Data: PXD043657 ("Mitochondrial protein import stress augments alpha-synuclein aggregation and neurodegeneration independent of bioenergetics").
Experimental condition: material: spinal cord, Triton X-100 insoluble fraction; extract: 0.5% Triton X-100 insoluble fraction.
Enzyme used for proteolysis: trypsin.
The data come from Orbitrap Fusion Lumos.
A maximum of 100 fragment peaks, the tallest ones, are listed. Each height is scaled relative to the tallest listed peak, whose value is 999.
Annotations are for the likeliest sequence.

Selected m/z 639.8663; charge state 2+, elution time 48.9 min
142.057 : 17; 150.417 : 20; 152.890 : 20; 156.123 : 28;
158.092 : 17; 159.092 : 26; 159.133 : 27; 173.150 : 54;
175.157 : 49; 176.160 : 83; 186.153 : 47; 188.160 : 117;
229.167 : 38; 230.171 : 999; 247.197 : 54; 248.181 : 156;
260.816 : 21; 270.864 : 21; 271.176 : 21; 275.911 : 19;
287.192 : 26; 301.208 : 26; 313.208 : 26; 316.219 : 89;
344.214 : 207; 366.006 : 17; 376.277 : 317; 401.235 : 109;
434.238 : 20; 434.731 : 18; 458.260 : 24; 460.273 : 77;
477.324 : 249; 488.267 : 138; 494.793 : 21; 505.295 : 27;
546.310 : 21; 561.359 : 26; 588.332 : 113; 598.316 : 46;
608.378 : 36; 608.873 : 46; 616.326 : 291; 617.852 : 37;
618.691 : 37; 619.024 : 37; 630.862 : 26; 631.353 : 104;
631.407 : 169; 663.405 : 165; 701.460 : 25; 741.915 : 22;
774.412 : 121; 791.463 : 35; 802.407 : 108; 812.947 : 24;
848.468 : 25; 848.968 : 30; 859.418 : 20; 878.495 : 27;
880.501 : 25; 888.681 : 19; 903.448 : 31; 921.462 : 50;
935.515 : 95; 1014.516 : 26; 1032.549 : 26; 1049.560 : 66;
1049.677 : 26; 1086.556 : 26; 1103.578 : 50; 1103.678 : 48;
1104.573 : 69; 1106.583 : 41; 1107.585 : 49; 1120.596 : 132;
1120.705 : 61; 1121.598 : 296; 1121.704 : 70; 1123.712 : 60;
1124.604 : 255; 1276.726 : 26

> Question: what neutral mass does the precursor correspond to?
Mass (neutral) 1277.718 Da, computed as (m/z − 1.00728) × 2.

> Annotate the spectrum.
159.092	imm(W)
230.171	tag ion
316.219	a1
344.214	b1
376.277	y1
401.235	b2
460.273	a3
477.324	y2
488.267	b3
588.332	a4
598.316	b4-H2O
616.326	b4
630.862	p-H2O^2+
631.353	p-NH3^2+
663.405	y3
774.412	a5
791.463	y4
802.407	b5
878.495	y5
903.448	b6
935.515	y6

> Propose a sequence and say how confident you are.
[TMT6plex]-NGSQWTK[TMT6plex]
Estimated probability: 0.99

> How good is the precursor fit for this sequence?
The error is +3.6 ppm relative to the theoretical m/z of 639.8640.

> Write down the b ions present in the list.
b1, b2, b3, b4, b5 and b6.